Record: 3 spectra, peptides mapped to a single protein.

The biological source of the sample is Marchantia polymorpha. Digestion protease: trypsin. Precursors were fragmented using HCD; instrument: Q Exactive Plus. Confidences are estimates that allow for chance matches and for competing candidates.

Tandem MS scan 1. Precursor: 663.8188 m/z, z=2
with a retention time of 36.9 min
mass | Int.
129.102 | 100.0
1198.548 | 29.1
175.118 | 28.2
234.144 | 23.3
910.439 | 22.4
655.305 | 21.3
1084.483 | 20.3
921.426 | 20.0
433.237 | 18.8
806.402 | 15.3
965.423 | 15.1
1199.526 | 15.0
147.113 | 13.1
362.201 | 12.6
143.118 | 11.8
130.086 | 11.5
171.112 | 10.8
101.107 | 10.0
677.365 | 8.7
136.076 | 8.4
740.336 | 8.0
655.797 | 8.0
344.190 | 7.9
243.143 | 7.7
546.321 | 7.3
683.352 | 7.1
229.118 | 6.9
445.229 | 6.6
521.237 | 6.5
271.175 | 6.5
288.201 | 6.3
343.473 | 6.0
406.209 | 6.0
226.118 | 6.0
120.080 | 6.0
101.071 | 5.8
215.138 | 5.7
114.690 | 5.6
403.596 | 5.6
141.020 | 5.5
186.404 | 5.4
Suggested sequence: KNYDEMLAQSK
ID confidence: 99%
Interpreted peaks:
129.102,y1-H2O
1198.548,y10
234.144,y2
655.305,precursor-NH3^2
1084.483,y9
921.426,y8
433.237,y4
806.402,y7
965.423,b8
147.113,y1
362.201,y3
130.086,y1-NH3
101.107,a1
677.365,y6
136.076,imm Y
344.190,y3-H2O
243.143,b2
546.321,y5
521.237,b4
406.209,b3
226.118,b2-NH3
101.071,imm Q

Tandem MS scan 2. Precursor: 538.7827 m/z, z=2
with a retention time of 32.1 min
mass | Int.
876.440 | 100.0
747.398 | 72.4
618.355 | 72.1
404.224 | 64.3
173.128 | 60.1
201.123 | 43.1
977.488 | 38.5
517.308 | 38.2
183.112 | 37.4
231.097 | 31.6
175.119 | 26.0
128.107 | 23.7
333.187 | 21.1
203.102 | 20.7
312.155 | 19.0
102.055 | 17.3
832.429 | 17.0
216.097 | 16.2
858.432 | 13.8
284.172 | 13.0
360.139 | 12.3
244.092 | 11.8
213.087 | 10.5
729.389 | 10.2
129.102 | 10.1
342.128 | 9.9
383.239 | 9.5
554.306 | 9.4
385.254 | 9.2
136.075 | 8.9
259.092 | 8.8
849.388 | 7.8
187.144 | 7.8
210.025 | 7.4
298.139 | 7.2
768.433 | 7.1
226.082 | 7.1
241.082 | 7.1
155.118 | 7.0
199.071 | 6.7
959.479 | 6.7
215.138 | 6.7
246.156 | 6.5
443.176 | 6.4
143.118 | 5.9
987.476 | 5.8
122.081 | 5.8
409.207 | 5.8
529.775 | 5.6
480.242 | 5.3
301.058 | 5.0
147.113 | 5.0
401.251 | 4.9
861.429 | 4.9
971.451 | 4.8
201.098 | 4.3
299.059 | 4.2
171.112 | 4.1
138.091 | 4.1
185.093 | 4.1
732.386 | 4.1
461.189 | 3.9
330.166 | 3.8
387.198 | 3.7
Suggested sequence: VTEETIASAR
ID confidence: 99%
Interpreted peaks:
876.440,y8
747.398,y7
618.355,y6
404.224,y4
173.128,a2
201.123,b2
977.488,y9
517.308,y5
183.112,b2-H2O
231.097,int(TE)
175.119,y1
333.187,y3
203.102,int(TE-CO)
312.155,b3-H2O
102.055,imm E
858.432,y8-H2O
360.139,int(TEE)
213.087,int(TE-H2O)
729.389,y7-H2O
342.128,int(TEE-H2O)
259.092,int(EE)
187.144,int(TI-CO)
241.082,int(EE-H2O)
959.479,y9-H2O
215.138,int(TI)
246.156,y2
529.775,precursor-H2O^2
480.242,y9-H2O^2
461.189,int(TEET)
330.166,b3
387.198,y4-NH3

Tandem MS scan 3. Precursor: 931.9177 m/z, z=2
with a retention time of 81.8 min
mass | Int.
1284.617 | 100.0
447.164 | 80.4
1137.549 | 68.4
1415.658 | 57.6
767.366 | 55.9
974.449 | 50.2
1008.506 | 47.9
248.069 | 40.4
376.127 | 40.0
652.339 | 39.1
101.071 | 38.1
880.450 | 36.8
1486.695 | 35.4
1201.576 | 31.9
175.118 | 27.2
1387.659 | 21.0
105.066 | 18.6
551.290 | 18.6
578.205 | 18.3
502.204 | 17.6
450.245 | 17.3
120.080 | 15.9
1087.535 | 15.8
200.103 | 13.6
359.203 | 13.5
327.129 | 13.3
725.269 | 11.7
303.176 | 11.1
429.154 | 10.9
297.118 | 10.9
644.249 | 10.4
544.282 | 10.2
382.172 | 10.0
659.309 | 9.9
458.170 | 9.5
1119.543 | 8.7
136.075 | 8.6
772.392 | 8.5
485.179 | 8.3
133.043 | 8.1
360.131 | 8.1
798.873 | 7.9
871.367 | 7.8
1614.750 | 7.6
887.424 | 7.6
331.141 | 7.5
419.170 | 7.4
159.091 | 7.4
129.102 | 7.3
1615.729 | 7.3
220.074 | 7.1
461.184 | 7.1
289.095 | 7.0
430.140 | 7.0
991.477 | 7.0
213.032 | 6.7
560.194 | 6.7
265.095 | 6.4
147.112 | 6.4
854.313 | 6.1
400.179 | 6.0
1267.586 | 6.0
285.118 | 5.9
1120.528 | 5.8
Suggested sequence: EGTGMWNISDLDNAPSR
ID confidence: 99%
Interpreted peaks:
974.449,y9
1201.576,y11
175.118,y1
1387.659,y12
1087.535,y10
359.203,y3
327.129,b4-H2O
644.249,b6-H2O
544.282,y5
659.309,y6
458.170,b5-H2O
772.392,y7
871.367,b8-H2O
887.424,y8
159.091,imm W
Probable second peptide in the scan: SC(cam)QAMFEQIDTTFQR/2 at m/z 931.41, with b2 248.069, y2 303.176, b3 376.127, b4 447.164, y3 450.245, y4 551.290, b5 578.205, y5 652.339, b6 725.269, y6 767.366, b7 854.313, y7 880.450, y8 1008.506, y9 1137.549, y10 1284.617, y11 1415.658, y12 1486.695, y13 1614.750

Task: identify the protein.
ATP-dependent Clp protease proteolytic subunit (AXG93_4735s1030, A0A176WNJ4).

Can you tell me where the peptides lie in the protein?
VTEETIASAR (127-136), EGTGMWNISDLDNAPSR (140-156), KNYDEMLAQSK (372-382).

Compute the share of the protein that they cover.
9% of the sequence (38 out of 401 residues).